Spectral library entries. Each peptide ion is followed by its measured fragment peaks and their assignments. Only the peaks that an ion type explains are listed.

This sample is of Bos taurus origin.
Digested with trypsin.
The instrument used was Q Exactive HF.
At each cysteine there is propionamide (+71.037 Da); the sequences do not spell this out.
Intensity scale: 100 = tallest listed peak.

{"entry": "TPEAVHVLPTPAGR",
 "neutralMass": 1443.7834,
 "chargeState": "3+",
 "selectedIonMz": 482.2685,
 "mass_to_charge": [102.055, 110.071, 141.102, 158.093, 169.097, 171.113, 175.119, 181.097, 185.164, 199.108, 200.619, 209.140, 211.145, 213.160, 227.101, 237.134, 242.137, 251.141, 298.139, 299.668, 303.175, 308.171, 318.161, 336.202, 356.209, 367.695, 382.220, 383.202, 397.209, 399.185, 400.230, 407.240, 424.238, 437.211, 474.272, 480.246, 498.253, 501.276, 534.268, 580.320, 581.310, 598.330, 614.843, 617.302, 623.845, 633.332, 635.313, 672.372, 706.385, 711.413, 716.373, 734.381, 810.479, 829.461, 847.464, 947.545],
 "RelativeIntensity": [1, 12, 2, 1, 2, 16, 5, 2, 3, 18, 8, 1, 2, 2, 2, 4, 2, 1, 4, 15, 6, 2, 36, 2, 3, 18, 2, 5, 1, 2, 43, 3, 3, 5, 4, 2, 7, 8, 12, 12, 5, 100, 2, 11, 4, 9, 27, 5, 2, 20, 2, 13, 7, 2, 3, 2],
 "ion": ["Imm-E", "Imm-H", "internal PA-CO", "y1-NH3", "internal PA", "a2", "y1", "b2-H2O", "internal VL-CO", "b2", "y4 2+", "internal VH-CO", "internal LP", "internal VL", "internal PE", "internal VH", "y5-H2O 2+", "y5 2+", "internal PEA", "y6 2+", "y3", "internal AVH", "b6 2+", "internal VHV", "y7 2+", "b7 2+", "y4-H2O", "y4-NH3", "internal PEAV", "b4", "y4", "internal AVHV", "b8 2+", "internal EAVH", "y9 2+", "b5-H2O", "b5", "y5", "internal PEAVH", "y6-H2O", "y6-NH3", "y6", "y12-H2O 2+", "b6-H2O", "y12 2+", "internal PEAVHV", "b6", "y13 2+", "a7", "y7", "b7-H2O", "b7", "y8", "b8-H2O", "b8", "y9"]}
Confidence: 99%

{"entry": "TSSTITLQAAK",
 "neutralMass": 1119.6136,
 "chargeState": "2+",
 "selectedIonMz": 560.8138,
 "mass_to_charge": [84.045, 84.081, 86.097, 101.071, 129.102, 130.086, 143.082, 147.113, 161.092, 171.076, 189.087, 201.122, 215.139, 218.149, 258.108, 289.190, 343.197, 359.157, 490.245, 631.376, 744.458, 845.509, 932.533],
 "RelativeIntensity": [12, 25, 100, 11, 29, 12, 8, 40, 45, 22, 34, 9, 12, 11, 11, 8, 8, 11, 7, 31, 21, 14, 11],
 "ion": ["Imm-Q-NH3", "Imm-K-NH3", "Imm-L/I", "Imm-Q", "y1-H2O", "y1-NH3", "internal AA", "y1", "a2", "b2-H2O", "b2", "y2-NH3", "internal TI", "y2", "b3-H2O", "y3", "internal TLQ", "b4-H2O", "b5", "y6", "y7", "y8", "y9"]}
Confidence: 99%